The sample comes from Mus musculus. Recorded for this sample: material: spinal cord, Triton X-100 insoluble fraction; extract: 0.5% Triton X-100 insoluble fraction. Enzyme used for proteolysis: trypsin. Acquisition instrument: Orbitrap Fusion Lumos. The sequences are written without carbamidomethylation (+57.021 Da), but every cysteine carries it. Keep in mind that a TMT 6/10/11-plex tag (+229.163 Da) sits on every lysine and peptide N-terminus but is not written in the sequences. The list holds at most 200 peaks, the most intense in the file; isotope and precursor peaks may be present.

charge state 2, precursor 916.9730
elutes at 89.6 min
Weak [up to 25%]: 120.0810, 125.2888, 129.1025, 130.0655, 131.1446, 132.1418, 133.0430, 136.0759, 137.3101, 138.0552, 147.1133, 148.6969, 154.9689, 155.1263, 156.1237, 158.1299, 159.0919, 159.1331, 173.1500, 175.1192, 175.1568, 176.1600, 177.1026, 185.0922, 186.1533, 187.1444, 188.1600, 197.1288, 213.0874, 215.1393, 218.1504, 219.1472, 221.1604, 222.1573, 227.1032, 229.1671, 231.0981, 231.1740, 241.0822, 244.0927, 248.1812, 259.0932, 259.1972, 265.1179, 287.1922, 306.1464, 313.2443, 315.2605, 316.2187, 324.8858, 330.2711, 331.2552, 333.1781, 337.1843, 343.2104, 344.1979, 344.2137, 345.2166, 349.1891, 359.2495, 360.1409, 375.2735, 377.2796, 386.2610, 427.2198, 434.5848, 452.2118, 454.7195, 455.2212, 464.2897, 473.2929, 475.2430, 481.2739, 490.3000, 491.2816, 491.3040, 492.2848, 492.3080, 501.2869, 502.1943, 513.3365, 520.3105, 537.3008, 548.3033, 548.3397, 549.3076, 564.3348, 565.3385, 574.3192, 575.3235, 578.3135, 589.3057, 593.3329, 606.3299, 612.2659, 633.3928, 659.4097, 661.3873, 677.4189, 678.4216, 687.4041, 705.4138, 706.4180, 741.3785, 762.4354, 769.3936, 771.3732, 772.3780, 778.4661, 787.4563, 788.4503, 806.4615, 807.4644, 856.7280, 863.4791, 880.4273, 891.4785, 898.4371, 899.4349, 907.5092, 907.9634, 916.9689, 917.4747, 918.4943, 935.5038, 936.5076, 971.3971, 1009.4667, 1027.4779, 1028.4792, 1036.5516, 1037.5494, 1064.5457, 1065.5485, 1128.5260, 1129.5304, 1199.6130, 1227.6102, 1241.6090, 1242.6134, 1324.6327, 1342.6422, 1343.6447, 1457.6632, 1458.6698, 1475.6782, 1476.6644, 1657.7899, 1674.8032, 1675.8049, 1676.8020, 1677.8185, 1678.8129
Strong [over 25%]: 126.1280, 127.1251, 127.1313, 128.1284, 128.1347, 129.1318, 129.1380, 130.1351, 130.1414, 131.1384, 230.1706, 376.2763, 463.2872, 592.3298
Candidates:
#1 GGFTLTEEYDDK | 99%
PTMs: only the fixed ones | Formula: C76[13C]8H127N15[15N]2O28 | Calculated mass: 1831.9246 Da | Mass error: +3.8 ppm | Backbone bonds with an ion: 11 of 11 | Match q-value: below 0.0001 | From protein: J domain-containing protein (Slc8a1, Q8BXB3) | Species: Mus musculus | Neutral mass: 1831.931 Da | Residues whose order the peaks leave open: none
Peak identities:
* 120.08 = imm. F
* 126.13 = reporter ion
* 127.13 = reporter ion
* 127.13 = reporter ion
* 128.13 = reporter ion
* 128.13 = reporter ion
* 129.13 = reporter ion
* 129.14 = reporter ion
* 130.14 = reporter ion
* 130.14 = reporter ion
* 131.14 = reporter ion
* 131.14 = reporter ion
* 132.14 = reporter ion isotope
* 136.08 = imm. Y
* 187.14 = TL-CO internal
* 197.13 = TL-H2O internal
* 213.09 = TE-H2O internal
* 215.14 = TL internal
* 230.17 = intact tag
* 231.10 = TE internal
* 231.17 = intact tag isotope
* 241.08 = EE-H2O internal
* 259.09 = EE internal
* 259.20 = a1
* 287.19 = b1
* 306.15 = GFT internal
* 316.22 = a2
* 344.21 = b2
* 345.22 = b2 isotope
* 359.25 = y1-NH3
* 360.14 = TEE internal
* 376.28 = y1
* 377.28 = y1 isotope
* 463.29 = a3
* 464.29 = a3 isotope
* 473.29 = y2-H2O
* 491.28 = b3
* 491.30 = y2
* 492.28 = b3 isotope
* 492.31 = y2 isotope
* 564.33 = a4
* 565.34 = a4 isotope
* 574.32 = b4-H2O
* 575.32 = b4-H2O isotope
* 589.31 = y3-NH3
* 592.33 = b4
* 593.33 = b4 isotope
* 606.33 = y3
* 677.42 = a5
* 678.42 = a5 isotope
* 687.40 = b5-H2O
* 705.41 = b5
* 706.42 = b5 isotope
* 769.39 = y4
* 778.47 = a6
* 788.45 = b6-H2O
* 806.46 = b6
* 807.46 = b6 isotope
* 880.43 = y5-H2O
* 898.44 = y5
* 899.43 = y5 isotope
* 907.51 = a7
* 907.96 = p-H2O(2+)
* 916.97 = p(2+)
* 917.47 = p(2+) isotope
* 935.50 = b7
* 936.51 = b7 isotope
* 1009.47 = y6-H2O
* 1027.48 = y6
* 1028.48 = y6 isotope
* 1036.55 = a8
* 1037.55 = a8 isotope
* 1064.55 = b8
* 1065.55 = b8 isotope
* 1128.53 = y7
* 1129.53 = y7 isotope
* 1199.61 = a9
* 1227.61 = b9
* 1241.61 = y8
* 1242.61 = y8 isotope
* 1324.63 = b10-H2O
* 1342.64 = b10
* 1343.64 = b10 isotope
* 1457.66 = b11
* 1458.67 = b11 isotope